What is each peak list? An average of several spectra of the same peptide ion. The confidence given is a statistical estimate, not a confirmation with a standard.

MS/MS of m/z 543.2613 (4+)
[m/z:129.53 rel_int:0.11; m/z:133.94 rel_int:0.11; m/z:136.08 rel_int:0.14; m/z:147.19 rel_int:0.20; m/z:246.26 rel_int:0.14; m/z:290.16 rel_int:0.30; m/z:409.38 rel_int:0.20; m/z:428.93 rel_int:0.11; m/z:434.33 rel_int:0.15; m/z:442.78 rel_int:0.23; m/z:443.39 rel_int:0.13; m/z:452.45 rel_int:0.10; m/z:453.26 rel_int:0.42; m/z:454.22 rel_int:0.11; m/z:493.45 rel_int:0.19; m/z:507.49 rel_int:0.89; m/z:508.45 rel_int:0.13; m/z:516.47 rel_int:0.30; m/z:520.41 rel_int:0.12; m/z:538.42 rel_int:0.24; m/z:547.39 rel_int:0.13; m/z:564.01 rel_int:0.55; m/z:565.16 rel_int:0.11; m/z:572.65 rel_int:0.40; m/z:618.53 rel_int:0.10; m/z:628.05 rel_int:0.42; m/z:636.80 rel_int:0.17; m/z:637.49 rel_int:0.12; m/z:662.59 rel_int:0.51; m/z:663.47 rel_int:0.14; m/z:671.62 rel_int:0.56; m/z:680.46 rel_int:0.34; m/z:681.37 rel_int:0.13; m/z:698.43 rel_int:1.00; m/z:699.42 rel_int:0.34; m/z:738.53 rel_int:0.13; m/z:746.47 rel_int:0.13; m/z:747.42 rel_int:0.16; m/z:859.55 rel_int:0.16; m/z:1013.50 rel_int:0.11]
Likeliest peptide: EGQHLAEHELQSLC[Carbamidomethyl]EYVK
How sure: 99%
Next best: nothing close
Elemental formula: C93H144N26O32S
Calculated monoisotopic mass: 2169.0161 Da
Bond coverage: 8 of 17
Residues whose order the peaks leave open: E1-E9, Q11-S12
Fragment matches: 136.08 is Y immonium, 147.19 is y(1), 246.26 is y(2), 409.38 is y(3), 434.33 is b(4)-H2O, 507.49 is b(9)-H2O^2, 516.47 is b(9)^2, 520.41 is y(4)-H2O, 538.42 is y(4), 547.39 is b(5)-H2O, 564.01 is b(10)-H2O^2, 572.65 is b(10)^2, 628.05 is b(11)-H2O^2, 671.62 is b(12)-H2O^2, 680.46 is b(12)^2, 698.43 is y(5), 699.42 is y(5) iso1, 747.42 is b(7)-H2O, 1013.50 is b(9)-H2O

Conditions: The material is from Zea mays. The peptide ions were fragmented by HCD. Fragment m/z values are accurate only to about 0.5.